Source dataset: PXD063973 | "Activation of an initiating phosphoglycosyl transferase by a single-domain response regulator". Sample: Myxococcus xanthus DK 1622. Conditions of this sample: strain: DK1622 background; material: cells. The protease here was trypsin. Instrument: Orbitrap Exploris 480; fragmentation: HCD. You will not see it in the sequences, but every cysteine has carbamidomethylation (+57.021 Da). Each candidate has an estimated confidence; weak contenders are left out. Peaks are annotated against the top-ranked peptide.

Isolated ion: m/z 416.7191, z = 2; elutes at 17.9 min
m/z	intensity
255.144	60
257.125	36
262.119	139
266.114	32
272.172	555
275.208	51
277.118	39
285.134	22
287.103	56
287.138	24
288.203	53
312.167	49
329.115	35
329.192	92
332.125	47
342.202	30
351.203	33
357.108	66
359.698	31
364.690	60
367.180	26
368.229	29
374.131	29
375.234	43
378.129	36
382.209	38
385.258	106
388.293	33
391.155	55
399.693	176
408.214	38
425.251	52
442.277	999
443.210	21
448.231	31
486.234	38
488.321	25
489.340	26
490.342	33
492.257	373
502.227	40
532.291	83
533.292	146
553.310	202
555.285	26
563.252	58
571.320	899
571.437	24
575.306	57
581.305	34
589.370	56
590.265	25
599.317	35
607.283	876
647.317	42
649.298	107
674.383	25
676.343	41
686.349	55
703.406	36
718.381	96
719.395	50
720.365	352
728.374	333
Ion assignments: 288.20 is y2+, 385.26 is y3+, 442.28 is y4+, 571.32 is y5+, 359.70 is y6++, 262.12 is b2+, 368.23 is y3-NH3+, 425.25 is y4-NH3+, 553.31 is y5-H2O+, 374.13 is b3-NH3+
Candidates, best first:
* NFEGPLR (very strong)
Elemental formula: C37H57N11O11
Monoisotopic mass: 831.4239 Da
Matched intensity: 34%
Cleavages seen: 5 of 6
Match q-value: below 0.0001
Protein: Lipoprotein (MXAN_7089, Q1CWM1)
Position in protein: 136-142
Species: Myxococcus xanthus
Neutral mass: 831.424 Da